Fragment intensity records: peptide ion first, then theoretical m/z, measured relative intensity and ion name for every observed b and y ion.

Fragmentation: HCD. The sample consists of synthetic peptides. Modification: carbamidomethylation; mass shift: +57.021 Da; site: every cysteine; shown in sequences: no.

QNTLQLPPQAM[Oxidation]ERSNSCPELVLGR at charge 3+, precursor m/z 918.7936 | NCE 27
[175.12,0.09] = y1
[243.11,0.17] = b2
[344.16,0.11] = b3
[457.24,0.07] = b4
[557.38,0.04] = y5
[585.30,0.07] = b5
[698.38,0.07] = b6
[980.47,0.04] = y17 2+
[1029.00,1.00] = y18 2+
[1085.54,0.22] = y19 2+
[1149.57,0.13] = y20 2+
[1256.64,0.07] = y22 2+

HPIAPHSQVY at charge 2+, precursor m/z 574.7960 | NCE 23
[182.08,0.02] = y1
[235.12,0.14] = b2
[281.15,0.05] = y2
[348.20,0.01] = b3
[370.70,0.02] = b7 2+
[409.21,0.02] = y3
[419.24,0.04] = b4
[434.72,0.40] = b8 2+
[484.26,1.00] = b9 2+
[496.24,0.03] = y4
[506.27,0.45] = y9 2+
[653.35,0.07] = b6
[730.35,0.07] = y6
[740.38,0.03] = b7
[801.39,0.04] = y7
[868.44,0.03] = b8
[914.47,0.08] = y8
[1011.53,0.15] = y9

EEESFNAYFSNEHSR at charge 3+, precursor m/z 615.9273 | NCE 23
[175.12,0.02] = y1
[259.09,0.12] = b2
[262.15,0.04] = y2
[321.65,0.01] = y5 2+
[365.17,0.11] = y6 2+
[388.14,0.02] = b3
[399.21,0.03] = y3
[438.70,0.28] = y7 2+
[520.23,0.45] = y8 2+
[528.25,0.02] = y4
[555.75,0.42] = y9 2+
[612.77,1.00] = y10 2+
[642.30,0.04] = y5
[686.31,0.57] = y11 2+
[729.33,0.15] = y6
[729.82,0.76] = y12 2+
[794.34,0.44] = y13 2+
[807.32,0.02] = b7
[858.87,0.02] = y14 2+
[876.40,0.20] = y7
[1039.46,0.08] = y8
[1110.50,0.02] = y9

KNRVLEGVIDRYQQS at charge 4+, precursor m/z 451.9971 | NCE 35
[106.05,0.97] = y1
[200.13,0.02] = b3 2+
[234.11,0.04] = y2
[249.66,0.03] = b4 2+
[306.20,0.12] = b5 2+
[370.72,0.21] = b6 2+
[399.24,0.66] = b7 2+
[427.59,0.39] = b11 3+
[448.77,1.00] = b8 2+
[481.94,0.14] = b12 3+
[498.31,0.06] = b4
[505.31,0.05] = b9 2+
[524.63,0.24] = b13 3+
[562.82,0.05] = b10 2+
[567.31,0.02] = b14 3+
[611.40,0.05] = b5
[640.88,0.10] = b11 2+
[722.41,0.17] = b12 2+
[740.44,0.10] = b6
[786.44,0.12] = b13 2+
[797.46,0.21] = b7
[896.53,0.07] = b8

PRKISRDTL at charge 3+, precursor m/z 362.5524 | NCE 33
[132.10,0.30] = y1
[191.63,0.12] = b3 2+
[233.15,0.07] = y2
[248.17,0.17] = b4 2+
[254.16,0.38] = b2
[369.74,0.16] = b6 2+
[382.26,0.59] = b3
[427.25,0.96] = b7 2+
[477.78,0.22] = b8 2+
[494.80,0.12] = y8 2+
[504.28,0.10] = y4
[582.37,0.02] = b5
[591.31,1.00] = y5
[704.39,0.11] = y6
[832.49,0.02] = y7

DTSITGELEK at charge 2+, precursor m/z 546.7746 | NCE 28
[147.11,0.05] = y1
[217.08,0.27] = b2
[276.16,0.04] = y2
[304.11,0.08] = b3
[389.24,0.05] = y3
[417.20,0.02] = b4
[438.74,0.01] = y8 2+
[518.25,0.03] = b5
[575.30,0.34] = y5
[676.35,1.00] = y6
[789.44,0.30] = y7
[876.47,0.79] = y8

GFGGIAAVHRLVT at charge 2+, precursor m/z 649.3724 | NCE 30
[110.07,0.05] = imm H
[120.07,0.06] = y1
[205.10,0.14] = b2
[219.13,0.02] = y2
[262.12,0.11] = b3
[319.14,0.35] = b4
[398.25,0.03] = y7 2+
[432.22,0.12] = b5
[433.76,0.15] = y8 2+
[483.77,0.25] = b10 2+
[488.32,0.20] = y4
[490.31,0.06] = y9 2+
[503.26,0.08] = b6
[518.82,0.11] = y10 2+
[540.31,0.40] = b11 2+
[547.33,0.26] = y11 2+
[574.30,0.08] = b7
[589.84,0.49] = b12 2+
[620.86,0.05] = y12 2+
[625.38,0.46] = y5
[673.37,0.04] = b8
[724.45,0.33] = y6
[795.48,0.50] = y7
[810.43,0.07] = b9
[866.52,1.00] = y8
[966.53,0.02] = b10
[979.60,0.07] = y9
[1036.63,0.06] = y10
[1079.61,0.02] = b11
[1093.65,0.19] = y11

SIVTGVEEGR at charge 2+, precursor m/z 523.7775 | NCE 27
[175.12,0.02] = y1
[201.12,0.71] = b2
[232.14,0.04] = y2
[300.19,0.15] = b3
[361.18,0.05] = y3
[374.19,0.06] = y7 2+
[401.24,0.07] = b4
[423.72,0.11] = y8 2+
[458.26,0.02] = b5
[490.23,0.17] = y4
[589.29,0.10] = y5
[646.32,0.63] = y6
[747.36,1.00] = y7
[846.43,0.82] = y8

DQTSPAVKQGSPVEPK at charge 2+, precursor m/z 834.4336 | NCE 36
[147.11,0.15] = y1
[244.09,0.50] = b2
[244.17,1.00] = y2
[345.14,0.14] = b3
[373.21,0.06] = y3
[432.17,0.05] = b4
[485.27,0.01] = y9 2+
[534.81,0.02] = y10 2+
[569.33,0.22] = y5
[570.32,0.03] = y11 2+
[600.26,0.04] = b6
[618.85,0.16] = y12 2+
[656.36,0.05] = y6
[662.37,0.05] = y13 2+
[699.33,0.05] = b7
[712.89,0.03] = y14 2+
[713.38,0.16] = y7
[841.44,0.14] = y8
[955.48,0.04] = b9
[969.54,0.23] = y9
[1012.51,0.01] = b10
[1068.60,0.09] = y10
[1099.54,0.05] = b11
[1139.64,0.05] = y11
[1236.69,0.30] = y12
[1323.73,0.07] = y13

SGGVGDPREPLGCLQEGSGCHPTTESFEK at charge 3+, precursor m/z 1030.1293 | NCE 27
[147.11,0.17] = y1
[202.08,0.08] = b3
[276.16,0.08] = y2
[301.15,0.12] = b4
[358.17,0.04] = b5
[423.22,0.04] = y3
[473.20,0.71] = b6
[510.26,0.23] = y4
[538.26,0.08] = y9 2+
[618.27,0.04] = y10 2+
[639.30,0.08] = y5
[641.80,0.08] = b13 2+
[646.78,0.06] = y11 2+
[690.30,0.06] = y12 2+
[698.34,0.08] = b14 2+
[718.81,0.25] = y13 2+
[726.35,0.04] = b8
[740.35,0.08] = y6
[762.37,0.08] = b15 2+
[783.33,0.10] = y14 2+
[826.89,0.10] = b16 2+
[841.39,0.04] = y7
[847.36,0.04] = y15 2+
[855.40,0.17] = b9
[903.90,0.04] = y16 2+
[927.43,0.04] = b19 2+
[938.45,0.83] = y8
[1007.44,0.08] = b20 2+
[1012.43,0.19] = y18 2+
[1065.53,0.08] = b11
[1075.51,0.12] = y9
[1075.97,0.38] = b21 2+
[1117.50,0.04] = y20 2+
[1122.55,0.06] = b12
[1175.02,0.04] = b23 2+
[1235.54,0.15] = y10
[1282.58,0.08] = b13
[1290.07,0.15] = b25 2+
[1292.56,0.15] = y11
[1308.59,1.00] = y23 2+
[1333.58,0.04] = b26 2+
[1379.59,0.06] = y12
[1394.62,0.04] = y25 2+
[1395.67,0.17] = b14
[1407.12,0.06] = b27 2+
[1436.61,0.19] = y13
[1471.64,0.12] = b28 2+
[1523.73,0.04] = b15
[1565.65,0.12] = y14
[1652.77,0.08] = b16

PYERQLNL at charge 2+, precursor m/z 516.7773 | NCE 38
[132.10,0.28] = y1
[246.14,0.05] = y2
[261.12,0.15] = b2
[273.64,0.05] = b4 2+
[337.67,0.30] = b5 2+
[451.23,0.08] = b7 2+
[546.27,0.22] = b4
[643.39,0.17] = y5
[674.33,0.30] = b5
[772.43,0.57] = y6
[787.41,0.26] = b6
[901.45,0.24] = b7
[935.49,1.00] = y7

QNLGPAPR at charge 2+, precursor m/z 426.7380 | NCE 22
[175.12,0.02] = y1
[220.63,0.16] = y4 2+
[243.11,0.21] = b2
[249.15,0.06] = y5 2+
[272.17,0.33] = y2
[305.69,0.11] = y6 2+
[343.21,0.07] = y3
[356.19,0.15] = b3
[362.71,0.01] = y7 2+
[413.21,0.05] = b4
[440.26,0.86] = y4
[497.28,1.00] = y5
[610.37,0.33] = y6
[724.41,0.06] = y7

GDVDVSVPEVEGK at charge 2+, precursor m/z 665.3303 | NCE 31
[147.11,0.02] = y1
[173.06,0.07] = b2
[204.13,0.06] = y2
[272.12,0.16] = b3
[333.18,0.10] = y3
[387.15,0.38] = b4
[432.25,0.08] = y4
[486.22,0.15] = b5
[561.29,0.02] = y5
[573.25,0.04] = b6
[658.34,1.00] = y6
[672.32,0.02] = b7
[757.41,0.21] = y7
[844.44,0.78] = y8
[943.51,0.19] = y9
[1058.54,0.27] = y10

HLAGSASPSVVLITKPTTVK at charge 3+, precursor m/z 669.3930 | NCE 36
[147.11,0.12] = y1
[246.18,0.05] = y2
[251.15,0.64] = b2
[312.66,0.05] = b7 2+
[322.19,0.09] = b3
[347.23,0.05] = y3
[379.21,0.04] = b4
[387.74,0.04] = y7 2+
[404.70,0.11] = b9 2+
[444.28,0.07] = y8 2+
[448.28,0.03] = y4
[454.24,0.07] = b10 2+
[466.24,0.07] = b5
[500.82,0.07] = y9 2+
[503.77,0.05] = b11 2+
[537.28,0.23] = b6
[545.33,1.00] = y5
[550.36,0.05] = y10 2+
[599.89,0.03] = y11 2+
[624.31,0.70] = b7
[673.42,0.20] = y6
[691.93,0.07] = y13 2+
[774.47,0.52] = y7
[808.39,0.46] = b9
[887.56,0.45] = y8
[907.46,0.33] = b10
[1000.64,0.45] = y9
[1006.53,0.20] = b11
[1099.71,0.36] = y10
[1119.62,0.12] = b12
[1198.78,0.05] = y11
[1285.81,0.04] = y12
[1382.86,0.13] = y13